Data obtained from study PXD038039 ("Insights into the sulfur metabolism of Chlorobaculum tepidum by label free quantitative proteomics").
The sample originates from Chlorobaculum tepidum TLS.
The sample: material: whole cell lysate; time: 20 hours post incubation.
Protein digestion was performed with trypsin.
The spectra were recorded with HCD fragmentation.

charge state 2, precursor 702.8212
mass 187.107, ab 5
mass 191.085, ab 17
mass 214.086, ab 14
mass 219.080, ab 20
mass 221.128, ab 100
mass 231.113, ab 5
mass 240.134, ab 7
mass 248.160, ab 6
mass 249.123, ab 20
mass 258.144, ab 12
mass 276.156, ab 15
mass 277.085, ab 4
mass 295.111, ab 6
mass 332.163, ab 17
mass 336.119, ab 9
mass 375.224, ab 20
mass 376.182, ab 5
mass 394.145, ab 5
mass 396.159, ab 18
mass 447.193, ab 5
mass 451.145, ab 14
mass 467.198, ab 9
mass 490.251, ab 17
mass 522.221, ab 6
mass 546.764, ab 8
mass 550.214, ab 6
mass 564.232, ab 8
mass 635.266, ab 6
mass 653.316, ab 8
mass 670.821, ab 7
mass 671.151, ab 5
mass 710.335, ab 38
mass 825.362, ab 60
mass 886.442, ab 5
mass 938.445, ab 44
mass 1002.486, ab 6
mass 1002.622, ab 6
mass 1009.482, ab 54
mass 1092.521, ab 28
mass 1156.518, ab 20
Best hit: TFM[+15.9949]ALDGYDVEK (prob. 99%)
Monoisotopic mass: 1403.6279 Da | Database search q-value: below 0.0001 | Precursor neutral mass: 1403.628 Da
Ion assignments:
mass 187.107, ab 5, ion none
mass 191.085, ab 17, ion internal M[+15.9949]A-CO
mass 214.086, ab 14, ion none
mass 219.080, ab 20, ion internal M[+15.9949]A
mass 221.128, ab 100, ion a2
mass 231.113, ab 5, ion b2-H2O
mass 240.134, ab 7, ion none
mass 248.160, ab 6, ion none
mass 249.123, ab 20, ion b2
mass 258.144, ab 12, ion y2-H2O
mass 276.156, ab 15, ion y2
mass 277.085, ab 4, ion none
mass 295.111, ab 6, ion internal FM[+15.9949]
mass 332.163, ab 17, ion b3-CH4SO
mass 336.119, ab 9, ion internal DGY
mass 375.224, ab 20, ion y3
mass 376.182, ab 5, ion none
mass 394.145, ab 5, ion none
mass 396.159, ab 18, ion b3
mass 447.193, ab 5, ion internal M[+15.9949]ALD
mass 451.145, ab 14, ion internal DGYD
mass 467.198, ab 9, ion b4
mass 490.251, ab 17, ion y4
mass 522.221, ab 6, ion none
mass 546.764, ab 8, ion none
mass 550.214, ab 6, ion none
mass 564.232, ab 8, ion none
mass 635.266, ab 6, ion none
mass 653.316, ab 8, ion y5
mass 670.821, ab 7, ion p-CH4SO^2+
mass 671.151, ab 5, ion none
mass 710.335, ab 38, ion y6
mass 825.362, ab 60, ion y7
mass 886.442, ab 5, ion none
mass 938.445, ab 44, ion y8
mass 1002.486, ab 6, ion none
mass 1002.622, ab 6, ion none
mass 1009.482, ab 54, ion y9
mass 1092.521, ab 28, ion y10-CH4SO
mass 1156.518, ab 20, ion y10